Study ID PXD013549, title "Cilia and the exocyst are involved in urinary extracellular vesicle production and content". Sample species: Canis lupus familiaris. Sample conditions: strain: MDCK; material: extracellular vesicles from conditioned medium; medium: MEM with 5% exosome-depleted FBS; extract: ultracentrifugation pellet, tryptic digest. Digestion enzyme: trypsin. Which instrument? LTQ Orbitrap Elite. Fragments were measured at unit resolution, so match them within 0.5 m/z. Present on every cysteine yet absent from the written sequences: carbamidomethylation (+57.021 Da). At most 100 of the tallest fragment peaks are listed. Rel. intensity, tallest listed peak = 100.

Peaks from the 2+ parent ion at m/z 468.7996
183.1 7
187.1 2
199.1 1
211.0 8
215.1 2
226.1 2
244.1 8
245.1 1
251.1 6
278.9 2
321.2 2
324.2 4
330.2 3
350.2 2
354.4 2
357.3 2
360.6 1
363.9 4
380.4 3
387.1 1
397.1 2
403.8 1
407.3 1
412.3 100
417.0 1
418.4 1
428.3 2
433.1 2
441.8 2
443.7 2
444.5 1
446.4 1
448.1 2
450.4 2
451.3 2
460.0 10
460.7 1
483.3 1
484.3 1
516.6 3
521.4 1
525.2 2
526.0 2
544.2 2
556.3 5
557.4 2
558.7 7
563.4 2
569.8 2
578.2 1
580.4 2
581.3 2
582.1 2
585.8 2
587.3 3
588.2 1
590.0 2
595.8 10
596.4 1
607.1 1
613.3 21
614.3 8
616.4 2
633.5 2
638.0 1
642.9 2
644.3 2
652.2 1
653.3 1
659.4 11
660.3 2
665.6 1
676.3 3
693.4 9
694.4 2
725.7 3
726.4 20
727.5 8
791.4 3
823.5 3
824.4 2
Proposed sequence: LPIGQALPK
Chance of being right: 99%
Runners-up: nothing close
Mods: none; Molecular formula: C44H77N11O11; Precursor error: +4.5 ppm; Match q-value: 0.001; Order not shown by the fragments: Q5-A6, P8-K9
Assigned peaks: 183.1 [a2], 211.0 [b2], 226.1 [y2-H2O], 244.1 [y2], 324.2 [b3], 357.3 [y3], 363.9 [y7²⁺], 412.3 [y8²⁺], 460.0 [parent-H2O²⁺], 556.3 [y5], 557.4 [y5+i], 563.4 [b6-NH3], 613.3 [y6], 614.3 [y6+i], 693.4 [b7], 694.4 [b7+i], 726.4 [y7], 727.5 [y7+i], 823.5 [y8], 824.4 [y8+i]